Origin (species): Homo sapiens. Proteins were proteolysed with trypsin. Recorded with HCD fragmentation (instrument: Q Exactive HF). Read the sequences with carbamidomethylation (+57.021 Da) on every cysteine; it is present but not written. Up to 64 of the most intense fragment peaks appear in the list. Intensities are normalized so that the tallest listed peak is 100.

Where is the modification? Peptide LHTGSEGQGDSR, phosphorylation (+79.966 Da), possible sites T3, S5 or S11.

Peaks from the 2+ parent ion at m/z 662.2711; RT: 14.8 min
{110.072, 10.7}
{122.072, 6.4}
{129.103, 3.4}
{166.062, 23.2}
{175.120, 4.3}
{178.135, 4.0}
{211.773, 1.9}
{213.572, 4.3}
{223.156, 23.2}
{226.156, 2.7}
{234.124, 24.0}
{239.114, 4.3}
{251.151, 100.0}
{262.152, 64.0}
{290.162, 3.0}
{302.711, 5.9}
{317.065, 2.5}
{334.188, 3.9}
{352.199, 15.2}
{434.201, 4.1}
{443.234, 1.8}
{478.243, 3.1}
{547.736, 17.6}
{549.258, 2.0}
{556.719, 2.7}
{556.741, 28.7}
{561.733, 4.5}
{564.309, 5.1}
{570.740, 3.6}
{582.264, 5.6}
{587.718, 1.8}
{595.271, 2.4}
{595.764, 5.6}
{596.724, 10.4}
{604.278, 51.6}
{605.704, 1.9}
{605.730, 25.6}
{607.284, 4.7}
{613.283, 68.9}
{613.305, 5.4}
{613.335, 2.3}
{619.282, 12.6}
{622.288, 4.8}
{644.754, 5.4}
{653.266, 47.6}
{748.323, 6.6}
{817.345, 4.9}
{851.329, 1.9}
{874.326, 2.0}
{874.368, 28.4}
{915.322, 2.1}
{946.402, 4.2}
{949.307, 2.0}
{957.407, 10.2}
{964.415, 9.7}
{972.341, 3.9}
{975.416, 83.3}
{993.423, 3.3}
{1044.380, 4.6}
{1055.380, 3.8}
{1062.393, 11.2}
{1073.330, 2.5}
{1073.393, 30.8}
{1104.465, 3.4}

It sits on S5: LHTGS[Phospho]EGQGDSR. Modification at S5 explains b3 at 352.199, y8 at 915.322 and y9 at 972.341; modification at T3 does not. Take y2 at 262.152, y6 at 619.282 and b10 at 1062.393: this evidence fits S5 and not S11.

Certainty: 0.99
Assigned peaks:
  251.151 b2
  975.416 y10-98
  613.283 p-98(2+)
  262.152 y2
  653.266 p-18(2+)
  1073.393 y10
  556.741 y11-98(2+)
  874.368 y9-98
  605.730 y11(2+)
  223.156 a2
  352.199 b3
  619.282 y6
  1062.393 b10
  110.072 immonium H
  596.724 y11-18(2+)
  964.415 b10-98
  748.323 y7
  817.345 y8-98
  607.284 b6-98
  1044.380 b10-18
  175.120 y1
  239.114 int(HT)
  434.201 y4
  972.341 y9
  334.188 b3-18
  1055.380 y10-18
  478.243 b5-98
  915.322 y8